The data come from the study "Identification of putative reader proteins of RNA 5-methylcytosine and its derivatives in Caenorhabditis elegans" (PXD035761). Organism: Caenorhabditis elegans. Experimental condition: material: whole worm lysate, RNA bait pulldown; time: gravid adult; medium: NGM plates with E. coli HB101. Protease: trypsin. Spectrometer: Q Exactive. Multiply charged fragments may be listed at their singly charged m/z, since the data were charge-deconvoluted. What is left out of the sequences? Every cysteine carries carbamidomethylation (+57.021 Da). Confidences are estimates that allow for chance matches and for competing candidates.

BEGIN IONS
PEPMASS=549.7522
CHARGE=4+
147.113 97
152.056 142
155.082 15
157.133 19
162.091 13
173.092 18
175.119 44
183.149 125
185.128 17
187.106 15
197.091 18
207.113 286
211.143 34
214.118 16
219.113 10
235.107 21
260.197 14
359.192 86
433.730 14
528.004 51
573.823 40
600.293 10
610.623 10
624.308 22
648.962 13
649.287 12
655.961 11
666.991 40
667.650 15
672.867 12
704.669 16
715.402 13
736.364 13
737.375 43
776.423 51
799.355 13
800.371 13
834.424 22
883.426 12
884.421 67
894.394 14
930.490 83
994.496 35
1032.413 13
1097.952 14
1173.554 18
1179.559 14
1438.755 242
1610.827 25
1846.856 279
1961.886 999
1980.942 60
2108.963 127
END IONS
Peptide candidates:
1) SFDCQLRDEDNAVRWER | fairly high
Mods: only the fixed ones
Formula: C91H138N30O32S
Mass error: -0.8 ppm
Explained intensity: 54%
Backbone bonds with an ion: 5 of 16
Protein match: WD repeat-containing protein 89 (CELE_T18D3.1, Q22540)
Protein's organism: Caenorhabditis elegans
Neutral mass: 2194.980 Da
Peak identities:
- y1, 175.119
- y7, 930.490
- y14, 1846.856
- y15, 1961.886
- y16, 2108.963
- b2, 235.107
- a2, 207.113